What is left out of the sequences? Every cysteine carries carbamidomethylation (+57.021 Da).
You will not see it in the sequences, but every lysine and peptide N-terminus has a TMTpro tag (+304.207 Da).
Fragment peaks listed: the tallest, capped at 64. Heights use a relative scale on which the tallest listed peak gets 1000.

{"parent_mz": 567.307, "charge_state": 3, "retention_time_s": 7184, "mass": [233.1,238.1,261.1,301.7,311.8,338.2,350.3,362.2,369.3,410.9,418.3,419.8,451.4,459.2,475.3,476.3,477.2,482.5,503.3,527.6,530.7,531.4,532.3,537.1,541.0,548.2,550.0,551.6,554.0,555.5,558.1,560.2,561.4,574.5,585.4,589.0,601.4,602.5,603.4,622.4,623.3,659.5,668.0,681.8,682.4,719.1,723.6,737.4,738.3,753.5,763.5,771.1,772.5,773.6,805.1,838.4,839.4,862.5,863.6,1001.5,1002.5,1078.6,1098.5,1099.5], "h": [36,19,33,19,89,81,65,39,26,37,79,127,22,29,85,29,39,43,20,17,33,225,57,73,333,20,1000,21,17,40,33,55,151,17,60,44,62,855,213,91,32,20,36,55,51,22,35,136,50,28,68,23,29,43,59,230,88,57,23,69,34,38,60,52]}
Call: ILAPYTDFHYR 99%
Modified residues: only the fixed ones | Elemental formula: C75[13C]7H119N17[15N]2O20 | Monoisotopic mass: 1698.9054 Da | Explained intensity: 78% | Bond coverage: 10 of 10 | Protein's organism: Homo sapiens | Residues whose order the peaks leave open: none
Annotation: 311.8: y4^2+, 338.2: y2, 369.3: y5^2+, 418.3: b1, 419.8: y6^2+, 475.3: y3, 476.3: y3 iso1, 482.5: b6^2+, 531.4: b2, 532.3: b2 iso1, 541.0: y8-H2O^2+, 550.0: y8^2+, 561.4: prec-H2O^3+, 574.5: a3, 602.5: b3, 603.4: b3 iso1, 622.4: y4, 623.3: y4 iso1, 737.4: y5, 738.3: y5 iso1, 763.5: b10^2+, 838.4: y6, 839.4: y6 iso1, 862.5: b5, 863.6: b5 iso1, 1001.5: y7, 1002.5: y7 iso1, 1078.6: b7, 1098.5: y8, 1099.5: y8 iso1

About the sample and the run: The sample was obtained from Homo sapiens. Sample conditions: strain: HEK293A; material: cells; extract: streptavidin pulldown of biotinylated proteins; multiplexed conditions: Galphaq(Q209L)-TurboID, Galphaq(wild type)-TurboID, TurboID-CaaX control. The proteins had been digested by trypsin. Spectra from Orbitrap Fusion, fragmentation method CID. Fragment masses are of low resolution, good to about 0.5 m/z.